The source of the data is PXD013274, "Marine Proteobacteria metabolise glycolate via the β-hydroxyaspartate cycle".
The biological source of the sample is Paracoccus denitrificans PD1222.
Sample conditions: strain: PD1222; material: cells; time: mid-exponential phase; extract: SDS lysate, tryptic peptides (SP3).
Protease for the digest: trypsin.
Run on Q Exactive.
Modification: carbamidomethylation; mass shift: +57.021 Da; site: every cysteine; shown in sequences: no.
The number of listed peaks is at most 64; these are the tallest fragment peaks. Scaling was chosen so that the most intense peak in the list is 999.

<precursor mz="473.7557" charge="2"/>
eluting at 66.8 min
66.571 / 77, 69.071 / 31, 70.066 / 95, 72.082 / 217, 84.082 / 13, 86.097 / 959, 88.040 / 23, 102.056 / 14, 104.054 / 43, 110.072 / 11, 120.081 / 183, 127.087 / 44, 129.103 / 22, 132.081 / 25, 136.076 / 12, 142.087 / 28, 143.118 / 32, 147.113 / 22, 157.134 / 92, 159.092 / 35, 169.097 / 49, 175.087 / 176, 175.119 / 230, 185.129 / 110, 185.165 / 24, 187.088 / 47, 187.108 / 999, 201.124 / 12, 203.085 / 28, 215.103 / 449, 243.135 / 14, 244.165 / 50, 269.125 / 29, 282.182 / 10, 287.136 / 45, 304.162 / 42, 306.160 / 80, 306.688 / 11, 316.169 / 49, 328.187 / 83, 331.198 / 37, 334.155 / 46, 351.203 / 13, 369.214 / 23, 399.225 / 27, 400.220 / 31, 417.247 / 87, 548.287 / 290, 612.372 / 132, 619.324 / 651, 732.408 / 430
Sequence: DVIAMIER [firm, 99%]
Mods: none
Chemical formula: C40H71N11O13S
Calculated monoisotopic mass: 945.4954 Da
Precursor error: +1.6 ppm
Backbone bonds with an ion: 6 of 7
Organism: Paracoccus denitrificans
Peak identities: 72.08 is immonium V; 86.10 is immonium L/I; 88.04 is a1; 102.06 is immonium E; 104.05 is immonium M; 157.13 is IA-28 internal; 175.12 is y1; 185.13 is IA internal; 187.11 is a2; 203.09 is AM internal; 215.10 is b2; 243.14 is IE internal; 287.14 is y2-17; 304.16 is y2; 316.17 is IAM internal; 328.19 is b3; 399.23 is b4; 400.22 is y3-17; 417.25 is y3; 548.29 is y4; 619.32 is y5; 732.41 is y6